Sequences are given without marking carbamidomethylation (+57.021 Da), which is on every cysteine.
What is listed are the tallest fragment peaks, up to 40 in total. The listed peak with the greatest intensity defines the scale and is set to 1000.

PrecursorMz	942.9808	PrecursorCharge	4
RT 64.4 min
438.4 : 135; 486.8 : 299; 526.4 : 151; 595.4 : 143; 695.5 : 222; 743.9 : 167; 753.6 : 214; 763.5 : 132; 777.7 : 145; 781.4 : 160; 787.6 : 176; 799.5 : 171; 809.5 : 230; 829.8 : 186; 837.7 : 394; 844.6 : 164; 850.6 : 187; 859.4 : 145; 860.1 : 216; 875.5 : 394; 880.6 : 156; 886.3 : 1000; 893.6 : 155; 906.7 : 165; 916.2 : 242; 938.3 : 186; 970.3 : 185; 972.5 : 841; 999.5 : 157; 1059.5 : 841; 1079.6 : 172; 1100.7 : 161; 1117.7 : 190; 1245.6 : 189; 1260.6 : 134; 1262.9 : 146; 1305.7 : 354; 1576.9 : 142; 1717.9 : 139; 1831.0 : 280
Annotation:
mz,ion
875.5,y7+
438.4,y7++
972.5,y8+
486.8,y8++
1059.5,y9+
1245.6,y11+
1576.9,y14+
837.7,y15++
886.3,y16++
970.3,y18++
1117.7,b11+
1305.7,b13+
1717.9,b17+
859.4,b17++
1831.0,b18+
916.2,b18++
1262.9,b25++
Best candidate: AAAPFSPTRSMTSPLSDLPAPPPYASVSPPPETLYR
Estimated confidence: 90%
PTMs: none | Formula: C171H262N42O52S | Calculated monoisotopic mass: 3767.8869 Da | Precursor mass error: +1.9 ppm | Explained intensity: 60% | Bonds covered: 11 of 35 | Source protein: Synaptopodin-2 isoform X1 (SYNPO2, A0A6J0SQE1) | Species: Pogona vitticeps | Neutral mass: 3767.894 Da | Residues whose order the peaks leave open: A1-M11, T12-S13, P14-D17, P19-A20, P23-A25, S26-V27, P30-R36

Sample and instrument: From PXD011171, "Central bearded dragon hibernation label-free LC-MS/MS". The sample was sourced from Pogona vitticeps. Proteolytic enzyme: trypsin. Note that the instrument was Orbitrap Fusion Lumos. Fragment masses are of low resolution, good to about 0.5 m/z.